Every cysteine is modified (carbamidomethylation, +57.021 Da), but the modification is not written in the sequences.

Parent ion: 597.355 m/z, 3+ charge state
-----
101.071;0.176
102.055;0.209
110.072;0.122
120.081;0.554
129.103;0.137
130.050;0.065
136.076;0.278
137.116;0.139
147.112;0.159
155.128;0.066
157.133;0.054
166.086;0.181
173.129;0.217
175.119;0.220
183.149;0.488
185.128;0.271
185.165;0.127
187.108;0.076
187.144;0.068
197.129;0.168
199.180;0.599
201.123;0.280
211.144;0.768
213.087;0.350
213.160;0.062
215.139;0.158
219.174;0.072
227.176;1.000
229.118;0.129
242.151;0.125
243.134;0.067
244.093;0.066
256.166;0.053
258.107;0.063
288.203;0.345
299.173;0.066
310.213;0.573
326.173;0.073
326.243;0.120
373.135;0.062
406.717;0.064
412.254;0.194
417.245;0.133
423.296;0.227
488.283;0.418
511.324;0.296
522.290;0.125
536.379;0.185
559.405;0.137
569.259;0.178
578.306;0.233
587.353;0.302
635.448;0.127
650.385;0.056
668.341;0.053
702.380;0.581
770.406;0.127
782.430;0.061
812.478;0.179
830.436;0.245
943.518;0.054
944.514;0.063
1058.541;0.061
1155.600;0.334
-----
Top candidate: LLVPLVPDLQDVAQ[Deamidated]LR
Posterior probability: 0.99
Explained intensity: 70% | From protein: Extended synaptotagmin-1 (ESYT1, Q9BSJ8) | Position in protein: 308-323 | Measured neutral mass: 1789.043 Da | Residues whose order the peaks leave open: none
Fragment ions:
| m/z | ion |
|---|---|
| 101.071 | imm Q |
| 175.119 | y(1) |
| 183.149 | internal PL-CO |
| 185.165 | internal LV-CO |
| 197.129 | internal VP |
| 199.180 | a(2) |
| 201.123 | internal DL-CO |
| 211.144 | internal PL |
| 213.087 | internal PD |
| 213.160 | internal LV |
| 215.139 | internal Q[Deamidated]L-CO |
| 227.176 | b(2) |
| 229.118 | internal DL |
| 242.151 | internal LQ |
| 243.134 | internal Q[Deamidated]L |
| 244.093 | internal QD |
| 288.203 | y(2) |
| 310.213 | internal LVP |
| 326.173 | internal PDL |
| 326.243 | b(3) |
| 406.717 | y(7)-H2O(2+) |
| 417.245 | y(3) |
| 423.296 | b(4) |
| 488.283 | y(4) |
| 522.290 | internal PLVPD |
| 536.379 | b(5) |
| 569.259 | internal PDLQD |
| 578.306 | y(10)(2+) |
| 587.353 | y(5) |
| 635.448 | b(6) |
| 702.380 | y(6) |
| 830.436 | y(7) |
| 943.518 | y(8) |
| 944.514 | y(8) isotope |
| 1058.541 | y(9) |
| 1155.600 | y(10) |

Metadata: The sample is from Homo sapiens. Recorded for this sample: material: formalin-fixed paraffin-embedded tumor tissue; clinical group: diffuse large B-cell lymphoma; mixed: patient tumor and super-SILAC cell line standard; extract: tryptic peptides, strong anion exchange fractionation. Enzymatic digestion was performed using trypsin. Frag. method: HCD.